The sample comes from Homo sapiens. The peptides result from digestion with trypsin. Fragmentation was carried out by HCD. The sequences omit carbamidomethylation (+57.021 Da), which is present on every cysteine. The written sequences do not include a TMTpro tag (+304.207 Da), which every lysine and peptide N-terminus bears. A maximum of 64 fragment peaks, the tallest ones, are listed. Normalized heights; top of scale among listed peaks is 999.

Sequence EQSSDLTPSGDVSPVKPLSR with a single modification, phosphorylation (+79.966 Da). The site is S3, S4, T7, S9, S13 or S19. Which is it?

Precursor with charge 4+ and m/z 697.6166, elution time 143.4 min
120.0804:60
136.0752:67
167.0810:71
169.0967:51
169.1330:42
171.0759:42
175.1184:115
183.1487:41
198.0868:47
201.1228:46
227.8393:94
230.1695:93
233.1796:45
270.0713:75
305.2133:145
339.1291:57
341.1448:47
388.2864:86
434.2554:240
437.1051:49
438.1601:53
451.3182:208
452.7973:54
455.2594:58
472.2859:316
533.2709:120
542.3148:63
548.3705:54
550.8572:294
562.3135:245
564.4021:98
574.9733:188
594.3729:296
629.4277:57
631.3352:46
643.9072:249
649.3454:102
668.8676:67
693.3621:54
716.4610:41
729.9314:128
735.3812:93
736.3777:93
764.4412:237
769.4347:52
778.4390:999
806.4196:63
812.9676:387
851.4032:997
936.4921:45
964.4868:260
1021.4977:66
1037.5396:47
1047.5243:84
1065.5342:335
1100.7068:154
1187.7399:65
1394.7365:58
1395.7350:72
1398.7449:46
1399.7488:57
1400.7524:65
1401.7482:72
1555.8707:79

ion(s): y13^3 at 574.9733 and b7 at 1065.5342 | fits: S9 | does not fit: T7. y8^2 at 594.3729, y9^2 at 643.9072 and y11^2 at 729.9314: consistent with S9, not with S13. Localization to S9 is in line with b5 at 851.4032, b6 at 964.4868 and b7 at 1065.5342; localization to S4 is not. The modification lies on S9, hence EQSSDLTPS(ph)GDVSPVKPLSR.

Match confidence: 99%
Peak labels: 175.1184: y1; 201.1228: int(LS); 305.2133: cleaved tag; 434.2554: b1; 437.1051: int(PS(ph)GD); 452.7973: y5^2; 455.2594: y4-NH3; 472.2859: y4; 550.8572: y7^2; 562.3135: b2; 574.9733: y13^3; 594.3729: y8^2; 629.4277: int(PVK); 631.3352: b3-H2O; 643.9072: y9^2; 649.3454: b3; 693.3621: p-NH3^4; 716.4610: int(SPVK); 729.9314: y11^2; 736.3777: b4; 764.4412: y12-H3PO4^2; 812.9676: y13-H3PO4^2; 851.4032: b5; 936.4921: a6; 964.4868: b6; 1037.5396: a7; 1047.5243: b7-H2O; 1065.5342: b7; 1100.7068: y7; 1187.7399: y8